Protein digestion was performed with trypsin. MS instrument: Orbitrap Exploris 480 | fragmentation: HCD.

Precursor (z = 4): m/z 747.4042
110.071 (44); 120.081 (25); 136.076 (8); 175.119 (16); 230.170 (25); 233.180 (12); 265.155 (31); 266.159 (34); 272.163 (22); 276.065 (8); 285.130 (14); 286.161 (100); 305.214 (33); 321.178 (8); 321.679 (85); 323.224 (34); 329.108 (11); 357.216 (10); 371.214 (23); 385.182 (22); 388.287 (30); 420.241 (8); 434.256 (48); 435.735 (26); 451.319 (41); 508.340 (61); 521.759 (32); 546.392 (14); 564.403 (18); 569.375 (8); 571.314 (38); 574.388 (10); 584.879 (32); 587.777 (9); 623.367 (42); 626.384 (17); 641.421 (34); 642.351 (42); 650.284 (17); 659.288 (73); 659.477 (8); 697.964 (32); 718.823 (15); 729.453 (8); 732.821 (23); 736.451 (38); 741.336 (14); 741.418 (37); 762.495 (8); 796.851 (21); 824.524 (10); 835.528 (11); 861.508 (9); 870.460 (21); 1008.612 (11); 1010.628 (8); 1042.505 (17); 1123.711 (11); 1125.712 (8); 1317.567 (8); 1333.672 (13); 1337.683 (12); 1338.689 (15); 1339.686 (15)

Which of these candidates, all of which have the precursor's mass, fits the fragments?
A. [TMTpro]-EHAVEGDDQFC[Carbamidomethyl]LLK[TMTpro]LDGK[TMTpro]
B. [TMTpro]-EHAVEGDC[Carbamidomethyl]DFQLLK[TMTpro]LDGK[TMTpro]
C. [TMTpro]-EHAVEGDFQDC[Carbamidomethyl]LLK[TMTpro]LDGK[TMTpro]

B, sequence [TMTpro]-EHAVEGDC[Carbamidomethyl]DFQLLK[TMTpro]LDGK[TMTpro]. Tally of matched b and y ions: 19 for A, 23 for B and 19 for C.

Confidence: 99%
Peak identities: imm(H) 110.071; imm(F) 120.081; internal-DC[Carbamidomethyl] 276.065; b2++ 286.161; cleaved tag 305.214; b3++ 321.679; b4++ 371.214; b1 434.256; b5++ 435.735; y1 451.319; y2 508.340; b7++ 521.759; internal-LK[TMTpro] 546.392; b2 571.314; y5++ 584.879; y3 623.367; y6++ 641.421; b3 642.351; b9-H2O++ 650.284; b9++ 659.288; internal-LLK[TMTpro] 659.477; y7++ 697.964; b10++ 732.821; y4 736.451; b4 741.418; b11++ 796.851; y9++ 835.528; b5 870.460; b7 1042.505; b9 1317.567